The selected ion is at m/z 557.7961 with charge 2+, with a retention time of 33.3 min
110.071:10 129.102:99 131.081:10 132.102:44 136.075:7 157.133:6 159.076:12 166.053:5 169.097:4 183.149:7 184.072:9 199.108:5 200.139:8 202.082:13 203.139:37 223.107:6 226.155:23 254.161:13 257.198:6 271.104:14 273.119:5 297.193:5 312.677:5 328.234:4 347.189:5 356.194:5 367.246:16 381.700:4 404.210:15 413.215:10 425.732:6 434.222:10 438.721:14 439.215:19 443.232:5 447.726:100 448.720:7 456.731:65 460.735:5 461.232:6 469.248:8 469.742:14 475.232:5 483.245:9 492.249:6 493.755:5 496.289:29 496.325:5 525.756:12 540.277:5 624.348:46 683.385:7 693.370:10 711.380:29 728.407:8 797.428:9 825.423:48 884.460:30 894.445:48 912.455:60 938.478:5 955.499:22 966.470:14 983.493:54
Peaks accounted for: 132.10 (y1 +L); 203.14 (y2 +A); 254.16 (b2 +RP); 367.25 (b3 +L); 496.29 (b4 +E); 624.35 (b5 +Q); 312.68 (b5^2+); 711.38 (b6 +S); 356.19 (b6^2+); 825.42 (b7 +N); 413.22 (b7^2+); 912.46 (b8 +S); 456.73 (b8^2+); 983.49 (b9 +A); 492.25 (b9^2+); 693.37 (b6-H2O); 347.19 (b6-H2O^2+); 894.45 (b8-H2O); 447.73 (b8-H2O^2+); 966.47 (b9-NH3); 483.25 (b9-H2O^2+); 683.39 (a6); 797.43 (a7); 884.46 (a8); 955.50 (a9); 131.08 (internal-SA-CO); 159.08 (internal-SA); 184.07 (internal-SN-H2O); 202.08 (internal-SN); 273.12 (internal-NSA)
Best hit: RPLEQSNSAL (very high, 99%)
Elemental formula: C46H79N15O17
Theoretical neutral mass: 1113.5778 Da
Mass error: -0.2 ppm
Matched intensity: 68%
Cleavages seen: 8 of 9
Protein: 1-phosphatidylinositol 4,5-bisphosphate phosphodiesterase beta-3 (PLCB3, Q01970)
Position in protein: 485-494

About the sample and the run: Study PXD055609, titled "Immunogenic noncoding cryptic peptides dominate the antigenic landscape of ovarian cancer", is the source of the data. Organism of origin: Homo sapiens. Sample conditions: clinical group: metastatic ovarian cancer; extract: HLA class I immunopeptidome. Protease digestion: not performed. Note that the data were acquired on Orbitrap Eclipse with HCD fragmentation.